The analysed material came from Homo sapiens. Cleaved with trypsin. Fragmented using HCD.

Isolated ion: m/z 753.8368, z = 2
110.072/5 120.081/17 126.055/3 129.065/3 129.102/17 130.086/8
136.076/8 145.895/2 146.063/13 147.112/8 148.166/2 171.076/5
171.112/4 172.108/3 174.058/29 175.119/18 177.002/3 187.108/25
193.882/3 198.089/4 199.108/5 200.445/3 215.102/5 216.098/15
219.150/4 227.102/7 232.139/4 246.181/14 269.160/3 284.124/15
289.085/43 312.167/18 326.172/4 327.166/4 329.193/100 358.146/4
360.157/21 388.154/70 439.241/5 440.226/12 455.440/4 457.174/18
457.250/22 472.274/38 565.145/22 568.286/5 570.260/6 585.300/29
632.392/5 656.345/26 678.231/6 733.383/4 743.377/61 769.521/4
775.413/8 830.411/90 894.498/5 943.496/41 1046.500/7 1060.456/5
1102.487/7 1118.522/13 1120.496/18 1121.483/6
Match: [+42.0106]-M[+15.9949]DVC[+57.0215]LSSAQQPGR 0.99
Molecular formula: C59H99N19O23S2 | Calculated monoisotopic mass: 1505.6603 Da | Error: -0.8 ppm | Neutral mass: 1505.659 Da | Residues whose order the peaks leave open: M1-C4, A8-Q9
Assigned peaks: 175.12 [y1] | 187.11 [internal DV-CO] | 215.10 [internal DV] | 232.14 [y2] | 312.17 [y3-NH3] | 329.19 [y3] | 439.24 [y4-H2O] | 440.23 [y4-NH3] | 457.25 [y4] | 568.29 [y5-NH3] | 656.35 [y6] | 743.38 [y7] | 830.41 [y8] | 943.50 [y9]